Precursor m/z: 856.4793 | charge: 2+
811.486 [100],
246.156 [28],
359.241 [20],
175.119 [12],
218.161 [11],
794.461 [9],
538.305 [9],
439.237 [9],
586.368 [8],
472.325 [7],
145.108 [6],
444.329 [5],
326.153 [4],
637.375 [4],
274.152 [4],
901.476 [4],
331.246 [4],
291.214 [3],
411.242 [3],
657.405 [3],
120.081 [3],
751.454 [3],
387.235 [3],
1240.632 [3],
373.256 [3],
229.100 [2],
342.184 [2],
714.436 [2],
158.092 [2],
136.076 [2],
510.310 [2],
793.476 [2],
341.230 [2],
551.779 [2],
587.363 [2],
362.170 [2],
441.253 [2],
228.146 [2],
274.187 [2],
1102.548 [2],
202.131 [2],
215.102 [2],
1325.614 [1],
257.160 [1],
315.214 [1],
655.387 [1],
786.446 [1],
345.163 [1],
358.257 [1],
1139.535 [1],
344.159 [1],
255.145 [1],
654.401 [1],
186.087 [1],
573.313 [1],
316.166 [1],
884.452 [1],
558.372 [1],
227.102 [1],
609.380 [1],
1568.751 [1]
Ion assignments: 145.108 = whole tag; 158.092 = y1-NH3; 175.119 = y1; 186.087 = int(NA); 218.161 = a1; 229.100 = int(PM); 246.156 = b1; 257.160 = y2-NH3; 274.187 = y2; 326.153 = int(PPM); 331.246 = a2; 341.230 = b2-H2O; 342.184 = int(PMI); 359.241 = b2; 373.256 = y3; 439.237 = int(PPMI); 441.253 = int(PMIV); 444.329 = a3; 472.325 = b3; 538.305 = int(PPMIV); 558.372 = a4; 586.368 = b4; 637.375 = int(PPMIVV); 657.405 = b5; 714.436 = y6; 786.446 = b6; 794.461 = y7-NH3; 811.486 = y7; 884.452 = b7-NH3; 901.476 = b7; 1240.632 = y11
Best match: (itraq4)-TLINAEDPPMIVVR (almost certain, 99%)
Formula: C73[13C]3H130N19[15N]O22S | Calculated monoisotopic mass: 1710.9460 Da | Error: -1.2 ppm | Protein: Ras GTPase-activating-like protein IQGAP1 (Iqgap1, Q9JKF1) | Residues: 857-870

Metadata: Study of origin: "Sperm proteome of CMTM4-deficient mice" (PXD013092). The sample was sourced from Mus musculus. The sample: material: sperm; itraq mix: Cmtm4 knockout and wild type. Cleavage enzyme: trypsin. Instrument of acquisition: Q Exactive.